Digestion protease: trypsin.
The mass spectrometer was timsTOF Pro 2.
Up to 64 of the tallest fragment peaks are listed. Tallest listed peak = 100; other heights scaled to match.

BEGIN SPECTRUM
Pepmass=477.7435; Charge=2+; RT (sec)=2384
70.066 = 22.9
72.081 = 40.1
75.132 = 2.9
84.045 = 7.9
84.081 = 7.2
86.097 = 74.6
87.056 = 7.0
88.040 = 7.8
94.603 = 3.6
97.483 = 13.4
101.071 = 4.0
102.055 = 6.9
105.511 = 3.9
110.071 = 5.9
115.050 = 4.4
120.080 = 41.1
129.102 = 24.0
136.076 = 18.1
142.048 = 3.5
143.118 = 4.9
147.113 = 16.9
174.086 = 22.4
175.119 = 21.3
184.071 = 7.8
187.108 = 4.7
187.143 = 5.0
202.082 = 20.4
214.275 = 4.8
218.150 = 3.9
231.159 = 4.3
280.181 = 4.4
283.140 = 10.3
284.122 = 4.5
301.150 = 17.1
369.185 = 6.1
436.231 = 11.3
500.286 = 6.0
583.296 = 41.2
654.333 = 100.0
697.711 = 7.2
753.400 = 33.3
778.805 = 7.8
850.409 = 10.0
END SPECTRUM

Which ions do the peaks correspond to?
175.119 is y1 +R, 436.231 is y3 +FN, 583.296 is y4 +F, 654.333 is y5 +A, 753.400 is y6 +V, 202.082 is b2 +NS, 301.150 is b3 +V, 184.071 is b2-18, 283.140 is b3-18, 284.122 is b3-17, 87.056 is a1, 174.086 is a2, 187.108 is internal SV, 72.081 is immonium V, 120.080 is immonium F

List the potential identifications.
  NSVAFFNR	99%